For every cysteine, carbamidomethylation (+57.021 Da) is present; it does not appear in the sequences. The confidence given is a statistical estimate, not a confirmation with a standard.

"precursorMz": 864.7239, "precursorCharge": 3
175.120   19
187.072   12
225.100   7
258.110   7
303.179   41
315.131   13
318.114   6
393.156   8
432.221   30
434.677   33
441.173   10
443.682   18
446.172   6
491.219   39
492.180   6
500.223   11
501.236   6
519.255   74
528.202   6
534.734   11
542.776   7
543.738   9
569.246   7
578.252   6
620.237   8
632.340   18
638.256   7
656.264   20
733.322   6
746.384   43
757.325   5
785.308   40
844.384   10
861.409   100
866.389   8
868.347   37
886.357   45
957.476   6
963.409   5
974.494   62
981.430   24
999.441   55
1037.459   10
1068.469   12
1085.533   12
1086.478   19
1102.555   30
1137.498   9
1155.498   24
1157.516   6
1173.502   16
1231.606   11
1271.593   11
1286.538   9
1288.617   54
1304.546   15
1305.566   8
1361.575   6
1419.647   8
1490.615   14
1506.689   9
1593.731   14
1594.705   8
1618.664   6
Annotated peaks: 861.409 -> y7, 519.255 -> y4, 974.494 -> y8, 999.441 -> b9, 1288.617 -> y11, 886.357 -> b8, 746.384 -> y6, 303.179 -> y2, 785.308 -> b7, 491.219 -> b9-H2O++, 868.347 -> b8-H2O, 434.677 -> b8-H2O++, 1102.555 -> y9, 432.221 -> y3, 1155.498 -> b11-H2O, 981.430 -> b9-H2O, 656.264 -> b6, 1086.478 -> b10, 175.120 -> y1, 632.340 -> y5, 443.682 -> b8++, 1173.502 -> b11, 1304.546 -> b12, 1490.615 -> b14, 1593.731 -> y14, 315.131 -> GEQ internal, 1068.469 -> b10-H2O, 187.072 -> GE internal, 1085.533 -> y9-NH3, 1271.593 -> y11-NH3, 1231.606 -> y10, 534.734 -> b10-H2O++, 500.223 -> b9++, 844.384 -> y7-NH3, 1037.459 -> b19++, 441.173 -> b4, 543.738 -> b10++, 1506.689 -> y13, 1286.538 -> b12-H2O, 1419.647 -> y12, 393.156 -> b7++, 866.389 -> b16++, 225.100 -> b2, 258.110 -> QE internal, 638.256 -> b6-H2O, 542.776 -> y9-H2O++, 528.202 -> b5, 957.476 -> y8-NH3, 446.172 -> MGEQ internal, 1361.575 -> b13, 1618.664 -> b15, 501.236 -> y4-H2O, 578.252 -> b11-H2O++, 318.114 -> MGE internal
Suggested sequence: HSSESQETISSMGEQLDNLSEQR
Confidence: confident
Competing matches: -
Modified residues: none
Theoretical neutral mass: 2591.1406 Da
Precursor error: +3.6 ppm
Backbone bonds with an ion: 20 of 22
Organism: Homo sapiens

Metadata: The sample originates from Homo sapiens. The data were collected using HCD fragmentation.